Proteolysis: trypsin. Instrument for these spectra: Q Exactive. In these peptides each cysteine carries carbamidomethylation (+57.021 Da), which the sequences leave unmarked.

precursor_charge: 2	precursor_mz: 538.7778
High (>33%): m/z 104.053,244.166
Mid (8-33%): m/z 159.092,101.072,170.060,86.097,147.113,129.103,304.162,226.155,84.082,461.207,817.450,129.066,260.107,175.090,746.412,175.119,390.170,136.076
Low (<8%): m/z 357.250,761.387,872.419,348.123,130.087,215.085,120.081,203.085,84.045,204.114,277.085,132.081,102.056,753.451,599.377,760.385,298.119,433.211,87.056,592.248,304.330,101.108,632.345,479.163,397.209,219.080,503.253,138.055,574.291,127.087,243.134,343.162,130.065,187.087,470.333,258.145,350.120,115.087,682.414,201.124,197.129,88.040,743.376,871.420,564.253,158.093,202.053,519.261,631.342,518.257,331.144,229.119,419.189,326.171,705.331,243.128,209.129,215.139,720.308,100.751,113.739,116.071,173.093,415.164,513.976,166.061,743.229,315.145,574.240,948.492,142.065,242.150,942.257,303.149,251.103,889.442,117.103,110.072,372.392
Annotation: 147.113 [y1] | 244.166 [y2] | 357.250 [y3] | 470.333 [y4] | 599.377 [y5] | 746.412 [y6] | 817.450 [y7] | 948.492 [y8] | 129.066 [b2] | 260.107 [b3] | 331.144 [b4] | 720.308 [b7] | 129.103 [y1-H2O] | 130.087 [y1-NH3] | 226.155 [y2-H2O] | 682.414 [y6-CH4SO] | 753.451 [y7-CH4SO] | 101.072 [a2] | 303.149 [a4] | 175.090 [int. AM-CO] | 203.085 [int. AM] | 215.139 [int. EI-CO] | 219.080 [int. AM(ox)] | 243.134 [int. EI] | 277.085 [int. M(ox)E] | 348.123 [int. AM(ox)E] | 350.120 [int. MAM(ox)] | 390.170 [int. M(ox)EI] | 461.207 [int. AM(ox)EI] | 479.163 [int. MAM(ox)E] | 503.253 [int. M(ox)EII] | 84.045 [imm(E-H2O)] | 84.082 [imm(K-NH3)] | 86.097 [imm(L/I)] | 101.108 [imm(K)] | 102.056 [imm(E)] | 104.053 [imm(M)]
Interpretation: GAMAM(ox)EIIPK (99%)
Elemental formula: C46H81N11O14S2
Calculated mass: 1075.5406 Da
Precursor error: +0.4 ppm
Matched intensity: 67%
Bond coverage: 8 of 9
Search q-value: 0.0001
Observed mass: 1075.541 Da
Stretches of unproven order: G1-A2
Probable second peptide in the scan: WQELVDER/2 at m/z 537.76, with 175.119 [y1] | 304.162 [y2] | 315.145 [b2] | 419.189 [y3] | 518.257 [y4] | 631.342 [y5] | 760.385 [y6]